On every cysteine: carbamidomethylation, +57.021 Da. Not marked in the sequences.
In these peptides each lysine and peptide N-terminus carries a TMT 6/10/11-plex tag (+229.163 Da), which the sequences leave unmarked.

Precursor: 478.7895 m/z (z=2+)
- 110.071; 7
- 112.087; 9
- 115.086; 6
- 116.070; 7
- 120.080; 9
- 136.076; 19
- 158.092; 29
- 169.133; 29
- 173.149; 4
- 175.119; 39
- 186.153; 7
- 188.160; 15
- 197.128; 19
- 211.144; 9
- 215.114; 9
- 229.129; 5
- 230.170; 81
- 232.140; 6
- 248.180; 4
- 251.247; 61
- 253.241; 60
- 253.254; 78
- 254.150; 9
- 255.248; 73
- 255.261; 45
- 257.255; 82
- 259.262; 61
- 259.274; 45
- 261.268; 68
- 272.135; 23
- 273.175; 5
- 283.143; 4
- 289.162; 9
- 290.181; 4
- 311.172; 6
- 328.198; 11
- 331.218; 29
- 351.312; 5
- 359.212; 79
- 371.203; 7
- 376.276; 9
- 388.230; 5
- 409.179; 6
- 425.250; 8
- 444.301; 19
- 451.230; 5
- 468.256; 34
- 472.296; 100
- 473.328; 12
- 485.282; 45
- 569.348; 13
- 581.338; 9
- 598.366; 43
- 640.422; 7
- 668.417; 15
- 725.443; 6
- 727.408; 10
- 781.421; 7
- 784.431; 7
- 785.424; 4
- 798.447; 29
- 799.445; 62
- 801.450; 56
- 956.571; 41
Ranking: {"ELPVGGR": "70%", "EIPVGGR": "25%"}
Measured neutral mass: 955.564 Da
Peak identities under the best match: 112.087 is imm(R-NH3), 158.092 is y1-NH3, 175.119 is y1, 215.114 is y2-NH3, 230.170 is tag ion, 232.140 is y2, 254.150 is int(PVG), 272.135 is y3-NH3, 289.162 is y3, 311.172 is int(PVGG), 331.218 is a1, 359.212 is b1, 371.203 is y4-NH3, 388.230 is y4, 444.301 is a2, 468.256 is y5-NH3, 472.296 is b2, 485.282 is y5, 569.348 is b3, 581.338 is y6-NH3, 598.366 is y6, 640.422 is a4, 668.417 is b4, 725.443 is b5, 956.571 is parent

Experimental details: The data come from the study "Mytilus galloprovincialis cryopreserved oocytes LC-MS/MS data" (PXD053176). The biological source of the sample is Mytilus galloprovincialis. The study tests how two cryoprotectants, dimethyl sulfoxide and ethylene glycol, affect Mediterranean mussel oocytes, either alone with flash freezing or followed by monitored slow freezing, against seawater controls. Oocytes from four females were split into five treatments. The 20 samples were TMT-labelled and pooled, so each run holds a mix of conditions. Sample details: material: oocytes; multiplexed conditions: seawater control, DMSO 1.5 M, ethylene glycol 1.5 M, each cryoprotectant with flash freezing or monitored slow freezing; fraction: 3. Proteolysis: trypsin. Instrument | LTQ Orbitrap Elite.